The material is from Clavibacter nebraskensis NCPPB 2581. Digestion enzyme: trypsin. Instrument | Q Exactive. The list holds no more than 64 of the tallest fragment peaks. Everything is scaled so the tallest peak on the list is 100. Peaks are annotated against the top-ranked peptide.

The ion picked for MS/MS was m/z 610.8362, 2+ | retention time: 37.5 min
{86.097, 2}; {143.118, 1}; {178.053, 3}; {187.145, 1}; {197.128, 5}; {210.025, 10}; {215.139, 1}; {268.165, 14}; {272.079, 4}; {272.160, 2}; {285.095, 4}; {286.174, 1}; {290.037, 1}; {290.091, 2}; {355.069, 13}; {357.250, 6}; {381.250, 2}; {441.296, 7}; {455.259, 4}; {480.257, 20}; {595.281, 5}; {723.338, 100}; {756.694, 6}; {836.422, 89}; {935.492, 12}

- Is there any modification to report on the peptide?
  No, there is none to report.

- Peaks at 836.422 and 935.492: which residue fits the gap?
  A residue mass of 99.068, that of valine (V), matches the observed gap of 99.070.

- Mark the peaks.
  {"480.257": "y4", "595.281": "y5 +D", "723.338": "y7 +GA", "836.422": "y8 +L", "935.492": "y9 +V", "215.139": "b2 +LT", "286.174": "b3 +A", "197.128": "b2-H2O", "268.165": "b3-H2O", "187.145": "a2", "272.160": "internal TAV", "86.097": "Imm-L/I"}

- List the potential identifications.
  LTAVLGADYAAR
Reliability: 99%
Not ruled out: nothing close

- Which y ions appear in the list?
  y4, y5, y7, y8 and y9.